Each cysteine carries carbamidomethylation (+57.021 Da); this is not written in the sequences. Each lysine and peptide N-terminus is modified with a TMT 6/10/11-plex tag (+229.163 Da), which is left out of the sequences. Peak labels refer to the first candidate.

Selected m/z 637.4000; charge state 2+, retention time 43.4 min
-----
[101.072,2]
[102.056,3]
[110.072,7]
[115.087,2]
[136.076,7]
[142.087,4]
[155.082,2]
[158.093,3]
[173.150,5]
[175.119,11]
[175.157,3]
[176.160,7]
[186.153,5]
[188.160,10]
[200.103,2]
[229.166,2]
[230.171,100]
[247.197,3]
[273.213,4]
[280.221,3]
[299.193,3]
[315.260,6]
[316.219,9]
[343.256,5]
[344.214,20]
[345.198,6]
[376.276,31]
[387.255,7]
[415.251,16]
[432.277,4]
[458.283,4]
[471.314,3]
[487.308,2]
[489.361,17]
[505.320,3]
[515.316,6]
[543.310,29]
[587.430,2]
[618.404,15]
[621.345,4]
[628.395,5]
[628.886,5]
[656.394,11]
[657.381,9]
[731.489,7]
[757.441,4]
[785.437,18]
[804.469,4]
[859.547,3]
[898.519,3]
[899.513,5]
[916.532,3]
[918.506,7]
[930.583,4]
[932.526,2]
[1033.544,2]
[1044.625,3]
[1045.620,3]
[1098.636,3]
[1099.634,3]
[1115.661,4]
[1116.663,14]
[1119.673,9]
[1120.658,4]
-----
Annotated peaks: 376.276 is y1 +K | 489.361 is y2 +L | 618.404 is y3 +E | 731.489 is y4 +L | 859.547 is y5 +Q | 930.583 is y6 +A | 344.214 is b1 +N | 415.251 is b2 +A | 543.310 is b3 +Q | 656.394 is b4 +L | 785.437 is b5 +E | 898.519 is b6 +L | 316.219 is a1 | 387.255 is a2 | 515.316 is a3 | 757.441 is a5 | 628.395 is p-H2O 2+ | 628.886 is p-NH3 2+ | 200.103 is internal AQ | 101.072 is immonium Q | 102.056 is immonium E | 230.171 is whole tag
Best hit: NAQLELK
Match probability: 0.99
Other possibilities: none found
Backbone bonds with an ion: 6 of 6; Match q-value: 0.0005; Taxon: Mus musculus; Residues whose order the peaks leave open: none

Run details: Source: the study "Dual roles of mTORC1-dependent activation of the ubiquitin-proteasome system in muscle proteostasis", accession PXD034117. This one is from Mus musculus. Conditions of this sample: material: skeletal muscle. Proteins were cut into peptides with trypsin. The peptides were measured on Q Exactive HF.